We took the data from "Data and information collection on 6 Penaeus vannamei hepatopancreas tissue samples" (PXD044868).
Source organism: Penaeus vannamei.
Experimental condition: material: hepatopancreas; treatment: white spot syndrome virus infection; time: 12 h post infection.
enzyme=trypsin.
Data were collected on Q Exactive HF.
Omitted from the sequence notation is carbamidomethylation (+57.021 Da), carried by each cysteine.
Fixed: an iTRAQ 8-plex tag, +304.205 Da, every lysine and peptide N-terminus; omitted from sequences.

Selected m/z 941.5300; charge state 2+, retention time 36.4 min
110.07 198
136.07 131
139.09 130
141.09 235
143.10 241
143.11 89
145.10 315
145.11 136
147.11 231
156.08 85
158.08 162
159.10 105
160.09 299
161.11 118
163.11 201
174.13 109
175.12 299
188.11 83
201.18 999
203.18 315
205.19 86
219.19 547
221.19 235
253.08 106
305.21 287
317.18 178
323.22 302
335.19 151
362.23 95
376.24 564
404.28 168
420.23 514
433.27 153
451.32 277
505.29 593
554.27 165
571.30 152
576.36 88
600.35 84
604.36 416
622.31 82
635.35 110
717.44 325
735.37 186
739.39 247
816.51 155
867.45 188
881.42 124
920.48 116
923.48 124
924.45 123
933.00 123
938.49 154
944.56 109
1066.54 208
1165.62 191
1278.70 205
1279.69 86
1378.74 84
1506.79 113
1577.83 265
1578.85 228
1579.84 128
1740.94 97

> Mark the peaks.
175.12 = y1+; 571.30 = y5+; 739.39 = y7+; 867.45 = y9+; 938.49 = y10+; 1066.54 = y11+; 1165.62 = y12+; 1278.70 = y13+; 1506.79 = y15+; 376.24 = b1+; 505.29 = b2+; 604.36 = b3+; 717.44 = b4+; 816.51 = b5+; 944.56 = b6+; 554.27 = y5-NH3+; 576.36 = a3+; 933.00 = precursor-NH3++

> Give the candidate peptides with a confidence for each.
- AEVLVQAGAPAPGNQR	near certain